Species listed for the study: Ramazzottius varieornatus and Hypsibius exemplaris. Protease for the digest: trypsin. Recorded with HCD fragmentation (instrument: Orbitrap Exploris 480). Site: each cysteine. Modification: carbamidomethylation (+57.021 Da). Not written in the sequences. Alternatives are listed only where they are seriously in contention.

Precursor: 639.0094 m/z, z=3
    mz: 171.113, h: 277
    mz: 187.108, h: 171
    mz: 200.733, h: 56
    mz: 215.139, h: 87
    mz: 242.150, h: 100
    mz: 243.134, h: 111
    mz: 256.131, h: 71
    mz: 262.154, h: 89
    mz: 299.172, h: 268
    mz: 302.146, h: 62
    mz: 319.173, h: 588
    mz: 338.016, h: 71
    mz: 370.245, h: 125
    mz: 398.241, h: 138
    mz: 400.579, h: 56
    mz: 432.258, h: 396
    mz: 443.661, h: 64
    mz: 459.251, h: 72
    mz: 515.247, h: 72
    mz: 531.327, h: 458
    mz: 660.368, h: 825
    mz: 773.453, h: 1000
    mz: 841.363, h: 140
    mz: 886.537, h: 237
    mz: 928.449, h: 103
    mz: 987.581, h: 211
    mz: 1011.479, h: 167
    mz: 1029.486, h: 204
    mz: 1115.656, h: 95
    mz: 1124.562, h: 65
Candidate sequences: {"AVAGVGTDEQTLIEVLGSR": "very high"}
PTMs: none
Calculated mass: 1914.0058 Da
Share of listed intensity explained: 88%
Backbone bonds with an ion: 13 of 18
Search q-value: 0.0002
Precursor neutral mass: 1914.006 Da
Stretches of unproven order: A1-V2, G6-E9, S18-R19
Identified fragments:
| m/z | ion |
|---|---|
| 773.45 | y7 |
| 660.37 | y6 |
| 319.17 | y3 |
| 531.33 | y5 |
| 432.26 | y4 |
| 171.11 | b2 |
| 299.17 | b4 |
| 886.54 | y8 |
| 987.58 | y9 |
| 1029.49 | b11 |
| 1011.48 | b11-H2O |
| 398.24 | b5 |
| 370.25 | a5 |
| 243.13 | int IE |
| 928.45 | b10 |
| 242.15 | b3 |
| 1115.66 | y10 |
| 262.15 | y2 |
| 215.14 | int TL |
| 1124.56 | b12-H2O |
| 302.15 | y3-NH3 |